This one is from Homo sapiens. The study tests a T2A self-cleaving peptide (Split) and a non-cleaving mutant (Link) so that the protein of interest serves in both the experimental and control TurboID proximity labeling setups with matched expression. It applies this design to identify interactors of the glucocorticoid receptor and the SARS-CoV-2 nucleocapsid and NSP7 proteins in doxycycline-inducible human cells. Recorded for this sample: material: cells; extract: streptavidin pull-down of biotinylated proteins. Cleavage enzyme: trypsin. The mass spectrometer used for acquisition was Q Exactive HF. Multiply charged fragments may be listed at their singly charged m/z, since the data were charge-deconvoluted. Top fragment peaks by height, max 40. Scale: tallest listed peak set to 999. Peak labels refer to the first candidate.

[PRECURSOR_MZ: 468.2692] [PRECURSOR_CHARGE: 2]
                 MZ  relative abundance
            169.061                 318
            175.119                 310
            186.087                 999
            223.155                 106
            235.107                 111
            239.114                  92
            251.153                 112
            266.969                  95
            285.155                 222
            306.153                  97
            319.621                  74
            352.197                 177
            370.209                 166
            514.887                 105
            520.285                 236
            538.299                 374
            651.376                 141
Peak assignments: 370.209 y3; 538.299 y5; 651.376 y6; 186.087 b2; 285.155 b3; 352.197 b7++; 520.285 y5-H2O; 169.061 b2-NH3; 239.114 int HT; 306.153 int PAH
Match: GQVLPAHTL (secure)
Mods: none; Formula: C42H70N12O12; Monoisotopic mass: 934.5236 Da; Precursor mass error: +0.2 ppm; Protein's organism: Homo sapiens; Measured neutral mass: 934.524 Da; Specificity: one end was not made by the enzyme; Stretches of unproven order: G1-Q2, P5-A6, T8-L9